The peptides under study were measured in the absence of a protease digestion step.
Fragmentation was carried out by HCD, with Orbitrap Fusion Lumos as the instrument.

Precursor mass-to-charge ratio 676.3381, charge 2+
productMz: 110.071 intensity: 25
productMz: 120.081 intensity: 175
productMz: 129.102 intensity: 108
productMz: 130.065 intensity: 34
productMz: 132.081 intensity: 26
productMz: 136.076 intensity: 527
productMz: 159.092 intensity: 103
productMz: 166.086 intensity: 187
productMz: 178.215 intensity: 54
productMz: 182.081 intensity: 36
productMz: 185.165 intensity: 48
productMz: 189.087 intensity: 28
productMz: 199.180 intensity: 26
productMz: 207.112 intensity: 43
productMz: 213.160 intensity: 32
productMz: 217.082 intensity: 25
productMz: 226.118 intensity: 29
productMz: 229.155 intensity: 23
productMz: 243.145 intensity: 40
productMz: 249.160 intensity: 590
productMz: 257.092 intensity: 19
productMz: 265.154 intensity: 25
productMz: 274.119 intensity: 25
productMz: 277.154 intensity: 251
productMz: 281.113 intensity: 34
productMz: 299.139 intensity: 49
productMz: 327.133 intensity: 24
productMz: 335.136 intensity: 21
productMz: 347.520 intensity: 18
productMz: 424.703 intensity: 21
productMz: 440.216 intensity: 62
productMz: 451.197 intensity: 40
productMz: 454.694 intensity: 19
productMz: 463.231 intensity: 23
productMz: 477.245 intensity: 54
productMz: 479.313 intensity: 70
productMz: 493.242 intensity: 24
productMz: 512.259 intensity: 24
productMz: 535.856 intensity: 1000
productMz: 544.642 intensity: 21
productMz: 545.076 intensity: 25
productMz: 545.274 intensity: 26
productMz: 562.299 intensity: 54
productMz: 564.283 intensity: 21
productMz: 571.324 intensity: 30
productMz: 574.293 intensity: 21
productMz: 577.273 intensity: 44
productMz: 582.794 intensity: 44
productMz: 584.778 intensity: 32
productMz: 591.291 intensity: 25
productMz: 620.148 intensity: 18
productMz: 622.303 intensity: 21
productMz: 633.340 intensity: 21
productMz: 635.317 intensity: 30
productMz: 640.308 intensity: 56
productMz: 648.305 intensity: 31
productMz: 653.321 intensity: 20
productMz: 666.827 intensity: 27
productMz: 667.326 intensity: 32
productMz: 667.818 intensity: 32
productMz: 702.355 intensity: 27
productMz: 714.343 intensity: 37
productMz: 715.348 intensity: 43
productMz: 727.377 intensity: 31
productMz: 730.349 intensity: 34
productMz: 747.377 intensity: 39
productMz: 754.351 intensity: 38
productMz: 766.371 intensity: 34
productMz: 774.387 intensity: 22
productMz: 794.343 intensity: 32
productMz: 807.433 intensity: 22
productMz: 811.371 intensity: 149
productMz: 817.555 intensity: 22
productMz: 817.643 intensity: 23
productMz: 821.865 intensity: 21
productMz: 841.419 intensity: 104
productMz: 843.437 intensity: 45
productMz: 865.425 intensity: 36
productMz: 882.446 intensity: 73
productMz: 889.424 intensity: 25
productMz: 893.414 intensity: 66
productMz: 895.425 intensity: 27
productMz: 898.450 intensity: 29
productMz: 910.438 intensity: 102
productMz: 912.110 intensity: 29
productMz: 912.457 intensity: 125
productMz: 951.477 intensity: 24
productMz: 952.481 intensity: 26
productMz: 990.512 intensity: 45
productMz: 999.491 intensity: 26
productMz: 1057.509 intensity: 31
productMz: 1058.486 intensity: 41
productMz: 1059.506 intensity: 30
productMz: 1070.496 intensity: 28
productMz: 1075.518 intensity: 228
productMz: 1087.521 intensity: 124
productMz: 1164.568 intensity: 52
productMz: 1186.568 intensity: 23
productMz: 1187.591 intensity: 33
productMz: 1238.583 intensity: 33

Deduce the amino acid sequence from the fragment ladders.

A precursor at m/z 676.3381 with charge 2+ means a neutral mass of 1350.662 Da.

Take water plus a proton (19.018) as the start and read the y series from the C-terminus:
y1 166.086: +147.068 = F
y2 265.154: +99.068 = V
y? 727.377: +462.223 = unidentified residues
y? 841.419: +114.042 = N
y? 912.457: +71.038 = A
y? 1075.518: +163.061 = Y
y? 1238.583: +163.065 = Y
From the last y ion to the intact peptide (MH+): 113.09 = L/I

For the b series, read from the N-terminus and start from a proton (1.007):
b2 277.154: +276.147 = a gap (could be L/I + Y, in either order)
b3 440.216: +163.062 = Y
b? 1087.521: +647.305 = unidentified residues
Between the last b ion and the whole peptide (MH+ - H2O): 246.14 = a gap (could be F + V, in either order)

What the steps support is LYYAN{462.223}VF; they leave the rest open. L is written for L/I.

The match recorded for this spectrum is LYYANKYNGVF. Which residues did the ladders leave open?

KYNG accounts for the 462.223 gap (calc. 462.223).
The whole peptide comes to 1350.661 Da, against 1350.662 measured.

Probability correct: 99%
Explained peaks:
249.160	a2
136.076	imm. Y
277.154	b2
1075.518	y9
166.086	y1
120.081	imm. F
912.457	y8
1087.521	b9
841.419	y7
440.216	b3
477.245	int. YANK
299.139	int. YY-CO
1058.486	y9-NH3
243.145	int. NK
1238.583	y10
667.326	p-H2O^2+
667.818	p-NH3^2+
727.377	y6
898.450	b7-H2O
1070.496	b9-NH3
895.425	y8-NH3
265.154	y2
493.242	b4-H2O
327.133	int. YY
463.231	int. KYNG
335.136	int. YNG